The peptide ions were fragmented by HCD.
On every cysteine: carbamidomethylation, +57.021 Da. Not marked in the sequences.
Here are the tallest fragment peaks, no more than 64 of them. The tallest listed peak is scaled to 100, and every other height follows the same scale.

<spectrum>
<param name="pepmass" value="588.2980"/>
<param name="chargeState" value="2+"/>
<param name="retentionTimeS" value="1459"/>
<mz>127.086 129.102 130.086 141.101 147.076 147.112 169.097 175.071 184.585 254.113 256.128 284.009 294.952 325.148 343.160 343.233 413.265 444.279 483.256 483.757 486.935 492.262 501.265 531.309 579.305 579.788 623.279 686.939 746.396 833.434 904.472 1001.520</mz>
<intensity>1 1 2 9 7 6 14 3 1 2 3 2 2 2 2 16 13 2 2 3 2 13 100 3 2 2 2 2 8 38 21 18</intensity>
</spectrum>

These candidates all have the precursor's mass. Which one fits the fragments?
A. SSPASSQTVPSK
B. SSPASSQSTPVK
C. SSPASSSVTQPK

B: SSPASSQSTPVK. Matched ions (b and y): 9 for A, 11 for B and 8 for C.

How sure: 0.99
Peak labels: y1 147.112 | y3 343.233 | y4 444.279 | y5 531.309 | y7 746.396 | y8 833.434 | y9 904.472 | y10 1001.520 | y10(2+) 501.265 | b2 175.071 | b4 343.160 | y1-18 129.102 | y1-17 130.086 | y10-18(2+) 492.262 | b3-18 254.113 | b4-18 325.148 | a2 147.076 | p-17(2+) 579.788 | int PA-28 141.101 | int PA 169.097 | int SPA 256.128